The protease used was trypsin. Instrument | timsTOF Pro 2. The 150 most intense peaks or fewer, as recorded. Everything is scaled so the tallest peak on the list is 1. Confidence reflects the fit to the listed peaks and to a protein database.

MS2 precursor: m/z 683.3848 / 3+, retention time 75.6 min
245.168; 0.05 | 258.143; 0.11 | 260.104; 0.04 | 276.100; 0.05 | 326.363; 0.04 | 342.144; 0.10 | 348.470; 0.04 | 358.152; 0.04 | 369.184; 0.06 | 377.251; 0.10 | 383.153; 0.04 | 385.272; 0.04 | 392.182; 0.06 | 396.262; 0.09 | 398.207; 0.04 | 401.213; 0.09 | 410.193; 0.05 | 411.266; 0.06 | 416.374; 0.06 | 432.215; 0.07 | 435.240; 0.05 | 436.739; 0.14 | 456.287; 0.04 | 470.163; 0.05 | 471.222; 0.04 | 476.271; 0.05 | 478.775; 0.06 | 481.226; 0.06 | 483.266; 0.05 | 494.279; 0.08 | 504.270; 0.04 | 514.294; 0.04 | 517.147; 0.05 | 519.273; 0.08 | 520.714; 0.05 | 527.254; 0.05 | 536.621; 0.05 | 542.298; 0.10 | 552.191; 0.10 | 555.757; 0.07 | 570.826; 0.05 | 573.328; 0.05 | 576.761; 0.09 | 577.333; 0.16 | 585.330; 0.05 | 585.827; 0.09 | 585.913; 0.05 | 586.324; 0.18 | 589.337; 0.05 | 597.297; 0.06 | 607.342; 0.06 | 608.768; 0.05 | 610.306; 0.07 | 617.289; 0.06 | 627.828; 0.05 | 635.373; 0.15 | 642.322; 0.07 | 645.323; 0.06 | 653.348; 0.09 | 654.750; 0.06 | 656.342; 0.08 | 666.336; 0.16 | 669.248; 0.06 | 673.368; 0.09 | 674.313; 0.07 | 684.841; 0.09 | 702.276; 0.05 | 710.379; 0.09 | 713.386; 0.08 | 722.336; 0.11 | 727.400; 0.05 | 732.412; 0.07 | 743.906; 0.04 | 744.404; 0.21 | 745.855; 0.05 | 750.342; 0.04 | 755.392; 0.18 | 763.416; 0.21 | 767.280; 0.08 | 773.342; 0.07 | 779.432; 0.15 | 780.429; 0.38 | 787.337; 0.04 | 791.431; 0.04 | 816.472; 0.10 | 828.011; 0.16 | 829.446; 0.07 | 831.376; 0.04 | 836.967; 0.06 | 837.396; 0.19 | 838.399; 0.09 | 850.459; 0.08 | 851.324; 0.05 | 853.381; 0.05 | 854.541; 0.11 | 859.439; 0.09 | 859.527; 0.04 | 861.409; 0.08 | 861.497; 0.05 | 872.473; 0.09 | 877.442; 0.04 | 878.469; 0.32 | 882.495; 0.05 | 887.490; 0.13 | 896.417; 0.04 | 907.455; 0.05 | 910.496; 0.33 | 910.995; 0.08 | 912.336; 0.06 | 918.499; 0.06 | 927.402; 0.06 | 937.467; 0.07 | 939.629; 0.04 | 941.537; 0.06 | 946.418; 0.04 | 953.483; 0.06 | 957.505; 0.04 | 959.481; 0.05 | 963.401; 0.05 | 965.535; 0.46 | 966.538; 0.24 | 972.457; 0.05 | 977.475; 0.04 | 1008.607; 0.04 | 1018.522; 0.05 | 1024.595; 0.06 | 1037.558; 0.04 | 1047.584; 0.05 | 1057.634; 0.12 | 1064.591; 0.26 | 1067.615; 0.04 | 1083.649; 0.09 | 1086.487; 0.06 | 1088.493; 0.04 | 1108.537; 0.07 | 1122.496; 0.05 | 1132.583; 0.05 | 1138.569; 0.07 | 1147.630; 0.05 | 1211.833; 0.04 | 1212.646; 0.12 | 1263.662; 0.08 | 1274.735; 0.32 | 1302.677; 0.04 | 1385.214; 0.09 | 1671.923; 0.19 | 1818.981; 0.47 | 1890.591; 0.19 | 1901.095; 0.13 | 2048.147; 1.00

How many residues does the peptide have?
A total of 18 residues.

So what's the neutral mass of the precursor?
Take the m/z, subtract 1.00728, multiply what remains by 3, and you get 2047.133 Da.

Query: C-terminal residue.
K, lysine.

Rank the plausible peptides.
1. TKFGKPDPIVSVIFKDEK (0.99)

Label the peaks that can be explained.
* 258.143 = y2-18
* 483.266 = y8^2
* 519.273 = y4
* 585.827 = b11^2
* 589.337 = y10^2
* 635.373 = b12^2
* 666.336 = y5
* 743.906 = y13^2
* 779.432 = y6
* 878.469 = b16-17^2
* 965.535 = y8
* 966.538 = y8 iso1
* 1047.584 = y9-17
* 1064.591 = y9
* 1274.735 = y11
* 1671.923 = y15
* 1818.981 = y16

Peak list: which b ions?
b11 and b12.

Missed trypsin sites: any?
2 skipped, after K2 and K15.

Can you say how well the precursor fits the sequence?
The error is -1.4 ppm, given a calculated m/z of 683.3857.